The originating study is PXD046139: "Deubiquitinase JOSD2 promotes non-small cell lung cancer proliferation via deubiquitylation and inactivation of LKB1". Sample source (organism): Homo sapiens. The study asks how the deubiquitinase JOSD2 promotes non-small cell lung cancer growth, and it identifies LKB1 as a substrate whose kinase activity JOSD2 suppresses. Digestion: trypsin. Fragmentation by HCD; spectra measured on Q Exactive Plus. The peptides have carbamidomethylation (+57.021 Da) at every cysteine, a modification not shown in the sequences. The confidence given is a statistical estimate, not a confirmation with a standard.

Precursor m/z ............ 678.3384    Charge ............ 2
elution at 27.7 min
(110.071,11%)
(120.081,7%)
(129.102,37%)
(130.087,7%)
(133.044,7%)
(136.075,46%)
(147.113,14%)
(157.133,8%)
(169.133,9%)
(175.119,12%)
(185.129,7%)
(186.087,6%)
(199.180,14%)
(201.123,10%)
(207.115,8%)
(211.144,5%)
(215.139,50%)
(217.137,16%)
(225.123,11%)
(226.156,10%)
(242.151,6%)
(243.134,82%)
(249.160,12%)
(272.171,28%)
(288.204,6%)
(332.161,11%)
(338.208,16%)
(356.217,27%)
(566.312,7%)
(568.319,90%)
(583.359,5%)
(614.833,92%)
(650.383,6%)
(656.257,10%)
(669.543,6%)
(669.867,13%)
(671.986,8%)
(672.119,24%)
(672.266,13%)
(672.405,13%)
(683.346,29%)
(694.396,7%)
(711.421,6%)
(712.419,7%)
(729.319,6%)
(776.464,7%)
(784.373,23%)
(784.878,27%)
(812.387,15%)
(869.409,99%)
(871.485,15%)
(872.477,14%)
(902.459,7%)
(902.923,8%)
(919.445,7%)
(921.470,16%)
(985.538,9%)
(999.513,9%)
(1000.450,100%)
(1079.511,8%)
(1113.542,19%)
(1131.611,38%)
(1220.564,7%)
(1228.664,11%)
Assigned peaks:
175.119,y1
215.139,a2
225.123,b2-H2O
243.134,b2
272.171,y2
338.208,b3-H2O
356.217,b3
568.319,y5
683.346,y6
812.387,y7
869.409,y8
1000.450,y9
1113.542,y10
Putative peptide: ELIMGEDPAQPR
Confidence: 90%
Other candidates: nothing close
Modified residues: none
Theoretical neutral mass: 1354.6551 Da
Share of listed intensity explained: 46%
Cleavages seen: 8 of 11
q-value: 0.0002
Organism: Homo sapiens
Neutral mass: 1354.662 Da
Stretches of unproven order: E1-L2, P8-Q10